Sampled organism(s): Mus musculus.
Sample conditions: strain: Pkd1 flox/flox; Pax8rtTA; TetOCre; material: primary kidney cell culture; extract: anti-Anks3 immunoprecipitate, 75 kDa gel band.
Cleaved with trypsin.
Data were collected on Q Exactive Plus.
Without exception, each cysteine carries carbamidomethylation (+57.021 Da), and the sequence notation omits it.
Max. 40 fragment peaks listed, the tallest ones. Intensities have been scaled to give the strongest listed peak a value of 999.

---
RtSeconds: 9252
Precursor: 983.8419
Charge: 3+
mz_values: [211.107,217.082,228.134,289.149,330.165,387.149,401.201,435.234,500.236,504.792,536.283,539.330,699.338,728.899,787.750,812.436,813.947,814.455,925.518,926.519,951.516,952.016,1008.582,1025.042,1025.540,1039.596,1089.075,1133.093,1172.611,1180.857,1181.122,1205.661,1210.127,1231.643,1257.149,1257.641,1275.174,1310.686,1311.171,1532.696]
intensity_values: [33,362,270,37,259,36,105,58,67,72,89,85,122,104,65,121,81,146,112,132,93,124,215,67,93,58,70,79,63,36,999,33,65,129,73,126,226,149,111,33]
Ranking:
1) SELASTPSGAFFQGISFPEISTRPPLGR (high)
PTMs: none
Chemical formula: C133H205N35O41
Monoisotopic mass: 2948.5032 Da
Precursor error: +0.2 ppm
Matched intensity: 61%
Cleavages seen: 11 of 27
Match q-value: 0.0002
Protein match: Lamina-associated polypeptide 2, isoforms alpha/zeta (Tmpo, Q61033)
Residues: 206-233
Taxon: Mus musculus
Observed mass: 2948.504 Da
Order not shown by the fragments: S1-E2, P7-S8, G9-A10, F12-Q13, G14-I15, S16-R23, P24-R28
Ion assignments:
539.330,y5
728.899,y13^2
813.947,y15^2
951.516,y17^2
1025.042,y18^2
1089.075,y20^2
1181.122,y22^2
1231.643,y23^2
1275.174,y24^2
1310.686,y25^2
217.082,b2
330.165,b3
401.201,b4
1205.661,y11-NH3
1172.611,y22-NH3^2
814.455,y15^2 isotope
952.016,y17^2 isotope
1025.540,y18^2 isotope